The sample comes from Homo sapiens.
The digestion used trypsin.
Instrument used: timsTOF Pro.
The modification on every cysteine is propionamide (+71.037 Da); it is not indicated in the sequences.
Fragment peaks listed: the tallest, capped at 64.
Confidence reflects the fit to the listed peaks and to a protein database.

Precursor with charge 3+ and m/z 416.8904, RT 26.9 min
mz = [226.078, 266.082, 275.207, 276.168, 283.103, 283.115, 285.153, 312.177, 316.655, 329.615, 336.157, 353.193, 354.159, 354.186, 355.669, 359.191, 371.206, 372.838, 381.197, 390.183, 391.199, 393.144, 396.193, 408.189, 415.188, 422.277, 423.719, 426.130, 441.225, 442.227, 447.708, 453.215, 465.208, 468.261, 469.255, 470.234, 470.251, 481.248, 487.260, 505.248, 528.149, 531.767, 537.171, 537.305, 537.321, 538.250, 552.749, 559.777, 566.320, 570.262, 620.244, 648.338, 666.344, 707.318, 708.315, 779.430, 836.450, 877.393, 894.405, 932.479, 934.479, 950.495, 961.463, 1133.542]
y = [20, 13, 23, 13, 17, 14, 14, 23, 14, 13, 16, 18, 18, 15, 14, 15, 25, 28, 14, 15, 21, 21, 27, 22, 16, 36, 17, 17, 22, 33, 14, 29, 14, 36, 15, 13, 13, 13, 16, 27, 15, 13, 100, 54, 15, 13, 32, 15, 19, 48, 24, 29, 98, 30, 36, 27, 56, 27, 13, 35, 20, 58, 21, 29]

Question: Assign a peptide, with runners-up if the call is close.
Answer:
- LGQNGIEDFKK, probability 99%

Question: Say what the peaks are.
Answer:
* 275.207 = y2 +KK
* 422.277 = y3 +F
* 537.305 = y4 +D
* 666.344 = y5 +E
* 779.430 = y6 +I
* 836.450 = y7 +G
* 950.495 = y8 +N
* 470.234 = b5
* 648.338 = y5-H2O
* 932.479 = y8-H2O
* 559.777 = y10-NH3++
* 396.193 = b4-NH3
* 453.215 = b5-NH3
* 285.153 = internal NGI
* 391.199 = internal DFK

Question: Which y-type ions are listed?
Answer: y2, y3, y4, y5, y6, y7 and y8.

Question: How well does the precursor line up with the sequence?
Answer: Using the theoretical m/z of 416.8909, one obtains an error of -1.3 ppm.

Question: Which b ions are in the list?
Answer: b5.